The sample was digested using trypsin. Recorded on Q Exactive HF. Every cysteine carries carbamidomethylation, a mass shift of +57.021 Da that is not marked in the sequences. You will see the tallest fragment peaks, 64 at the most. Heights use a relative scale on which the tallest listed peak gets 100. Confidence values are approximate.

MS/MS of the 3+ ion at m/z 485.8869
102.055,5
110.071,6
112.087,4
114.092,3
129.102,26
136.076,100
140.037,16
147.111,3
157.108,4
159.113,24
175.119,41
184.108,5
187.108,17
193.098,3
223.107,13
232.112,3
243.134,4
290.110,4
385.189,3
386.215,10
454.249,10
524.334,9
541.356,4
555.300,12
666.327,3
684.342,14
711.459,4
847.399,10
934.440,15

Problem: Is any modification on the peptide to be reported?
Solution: No, none.

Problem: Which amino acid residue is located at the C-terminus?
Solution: It is arginine (R).

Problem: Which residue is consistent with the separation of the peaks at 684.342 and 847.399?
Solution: The residue matching the gap of 163.057 is tyrosine (Y), residue mass 163.063.

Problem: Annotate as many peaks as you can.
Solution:
175.12: y1
454.25: y4
555.30: y5
684.34: y6
847.40: y7
934.44: y8
157.11: y1-H2O
666.33: y6-H2O
159.11: internal SV-CO
187.11: internal SV
102.06: imm. E
110.07: imm. H
112.09: imm. R-NH3
136.08: imm. Y

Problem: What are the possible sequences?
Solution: DGYSVSYETAAHR
Match confidence: confident